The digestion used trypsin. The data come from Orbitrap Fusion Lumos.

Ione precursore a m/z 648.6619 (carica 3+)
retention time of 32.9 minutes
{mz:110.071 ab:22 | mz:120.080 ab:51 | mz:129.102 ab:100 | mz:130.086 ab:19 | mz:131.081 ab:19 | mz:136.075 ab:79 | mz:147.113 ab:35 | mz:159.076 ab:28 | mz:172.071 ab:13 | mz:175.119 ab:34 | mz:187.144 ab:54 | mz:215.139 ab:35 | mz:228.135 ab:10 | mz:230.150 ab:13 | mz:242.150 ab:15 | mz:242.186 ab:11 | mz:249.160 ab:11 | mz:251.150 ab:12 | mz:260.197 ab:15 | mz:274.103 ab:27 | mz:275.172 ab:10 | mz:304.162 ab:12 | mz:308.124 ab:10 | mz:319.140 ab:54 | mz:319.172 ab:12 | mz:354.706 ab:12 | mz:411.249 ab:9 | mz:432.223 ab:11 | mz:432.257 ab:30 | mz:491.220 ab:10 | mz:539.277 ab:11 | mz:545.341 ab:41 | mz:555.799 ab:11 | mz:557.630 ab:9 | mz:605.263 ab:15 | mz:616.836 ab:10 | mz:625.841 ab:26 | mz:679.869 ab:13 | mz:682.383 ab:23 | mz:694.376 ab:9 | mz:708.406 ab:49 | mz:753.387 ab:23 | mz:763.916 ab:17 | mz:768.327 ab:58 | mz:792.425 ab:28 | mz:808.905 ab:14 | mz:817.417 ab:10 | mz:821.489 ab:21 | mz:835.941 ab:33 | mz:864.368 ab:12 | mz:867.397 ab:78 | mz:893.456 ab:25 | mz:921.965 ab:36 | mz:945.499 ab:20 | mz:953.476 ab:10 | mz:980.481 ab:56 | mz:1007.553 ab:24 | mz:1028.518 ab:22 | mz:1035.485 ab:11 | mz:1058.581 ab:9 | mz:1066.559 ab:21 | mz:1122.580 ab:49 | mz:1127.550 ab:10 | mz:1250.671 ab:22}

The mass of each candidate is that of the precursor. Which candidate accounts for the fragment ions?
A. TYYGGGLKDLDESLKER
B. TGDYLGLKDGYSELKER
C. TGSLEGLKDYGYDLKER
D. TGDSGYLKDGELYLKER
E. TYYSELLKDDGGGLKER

It is D, TGDSGYLKDGELYLKER.

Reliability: secure
Labelled peaks: a2 at 131.081; Y immonium at 136.075; b2 at 159.076; y1 at 175.119; int LK at 242.186; b3 at 274.103; y2 at 304.162; int SGY at 308.124; y5 2+ at 354.706; y6 2+ at 411.249; y3 at 432.257; y4 at 545.341; y14 3+ at 557.630; y10-H2O 2+ at 616.836; y10 2+ at 625.841; y11 2+ at 682.383; y5 at 708.406; y12 2+ at 763.916; y13 2+ at 792.425; y6 at 821.489; y14 2+ at 835.941; y15 2+ at 893.456; y16 2+ at 921.965; y8 at 1007.553; y9 at 1122.580; y10 at 1250.671